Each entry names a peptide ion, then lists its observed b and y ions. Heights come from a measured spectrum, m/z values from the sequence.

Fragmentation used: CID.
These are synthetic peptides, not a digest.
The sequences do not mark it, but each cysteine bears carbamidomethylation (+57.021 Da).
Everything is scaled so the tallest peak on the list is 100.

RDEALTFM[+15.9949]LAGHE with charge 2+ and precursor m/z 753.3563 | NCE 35
272.135=5 b2
285.119=18 y2
342.141=22 y3
401.178=16 b3
413.178=16 y4
461.210=2 y8(2+)
472.215=6 b4
490.729=5 b8(2+)
517.752=2 y9(2+)
526.262=17 y5
547.271=2 b9(2+)
553.271=2 y10(2+)
582.790=3 b10(2+)
585.299=33 b5
611.300=3 b11(2+)
617.792=2 y11(2+)
673.297=15 y6
675.306=2 y12(2+)
679.830=100 b12(2+)
686.347=27 b6
820.366=13 y7
833.415=23 b7
921.413=21 y8
980.451=25 b8
1034.498=4 y9
1093.535=28 b9
1105.535=13 y10
1164.572=55 b10
1221.593=53 b11
1234.577=5 y11
1349.604=1 y12
1358.652=1 b12

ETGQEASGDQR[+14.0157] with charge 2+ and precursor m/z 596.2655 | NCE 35
189.135=6 y1
231.098=2 b2
317.193=33 y2
324.159=1 y6(2+)
416.178=5 b4
432.220=4 y3
452.710=3 y8(2+)
481.220=7 y9(2+)
489.242=50 y4
531.744=5 y10(2+)
545.220=10 b5
576.274=100 y5
616.257=7 b6
647.311=64 y6
703.289=3 b7
760.311=4 b8
776.353=42 y7
875.338=16 b9
904.412=1 y8
961.433=8 y9
1003.396=3 b10

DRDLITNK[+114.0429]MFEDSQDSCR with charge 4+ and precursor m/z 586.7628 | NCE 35
175.119=1 y1
211.594=4 y3(2+)
269.108=4 y4(2+)
272.135=1 b2
307.169=4 b5(2+)
333.137=9 y5(2+)
335.150=4 y2
357.693=12 b6(2+)
376.653=7 y6(2+)
387.162=3 b3
401.205=2 b9(3+)
414.714=3 b7(2+)
422.182=24 y3
434.167=7 y7(2+)
450.227=2 b10(3+)
493.242=5 b11(3+)
498.688=15 y8(2+)
500.246=17 b4
506.210=4 y11(3+)
531.584=11 b12(3+)
535.783=42 b8(2+)
537.209=69 y4
544.224=9 y12(3+)
560.595=43 b13(3+)
572.222=50 y9(2+)
577.907=100 y13(3+)
601.303=24 b9(2+)
603.281=9 b14(3+)
613.330=39 b5
615.602=6 y14(3+)
637.742=13 y10(2+)
641.623=15 b15(3+)
653.296=3 y15(3+)
665.267=17 y5
670.634=7 b16(3+)
674.838=29 b10(2+)
691.639=4 y16(3+)
714.378=11 b6
723.977=4 b17(3+)
739.359=26 b11(2+)
743.672=5 y17(3+)
752.299=7 y6
758.811=13 y11(2+)
796.872=35 b12(2+)
815.833=17 y12(2+)
828.421=6 b7
840.388=15 b13(2+)
866.357=11 y13(2+)
867.326=5 y7
904.418=4 b14(2+)
922.899=1 y14(2+)
979.441=1 y15(2+)
996.369=1 y8

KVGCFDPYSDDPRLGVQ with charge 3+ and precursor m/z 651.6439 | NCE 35
246.145=1 y2
303.166=12 y3
335.206=6 y6(2+)
392.719=1 y7(2+)
416.250=2 y4
445.223=1 b4
450.233=3 y8(2+)
484.221=3 b8(2+)
493.749=7 y9(2+)
527.737=4 b9(2+)
572.352=2 y5
575.280=2 y10(2+)
585.250=7 b10(2+)
592.291=4 b5
623.807=8 y11(2+)
642.764=22 b11(2+)
669.404=20 y6
681.320=3 y12(2+)
691.290=2 b12(2+)
707.318=10 b6
754.854=2 y13(2+)
769.341=6 b13(2+)
784.431=6 y7
804.371=2 b7
825.883=10 b14(2+)
854.393=18 b15(2+)
863.380=18 y15(2+)
899.458=7 y8
903.928=100 b16(2+)
912.915=5 y16(2+)
967.434=6 b8
986.490=7 y9
1054.466=2 b9
1284.520=3 b11

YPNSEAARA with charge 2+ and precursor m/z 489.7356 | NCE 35
246.156=3 y2
261.123=11 b2
302.656=2 y6(2+)
317.193=5 y3
359.678=5 y7(2+)
375.166=6 b3
388.230=16 y4
408.204=100 y8(2+)
445.212=20 b8(2+)
462.198=16 b4
517.273=14 y5
591.241=4 b5
604.305=19 y6
662.278=1 b6
718.348=33 y7
815.401=8 y8

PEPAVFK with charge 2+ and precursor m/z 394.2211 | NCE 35
147.113=2 y1
227.103=34 b2
281.173=3 y5(2+)
294.181=3 y2
494.261=2 b5
561.340=100 y5
641.329=3 b6
690.382=5 y6

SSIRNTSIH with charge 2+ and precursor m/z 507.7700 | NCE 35
156.077=36 y1
269.161=6 y2
356.193=5 y3
364.196=2 y6(2+)
420.738=5 y7(2+)
444.257=3 b4
457.241=2 y4
464.254=3 y8(2+)
558.299=2 b5
571.283=2 y5
659.347=4 b6
727.385=2 y6
746.379=12 b7
859.463=100 b8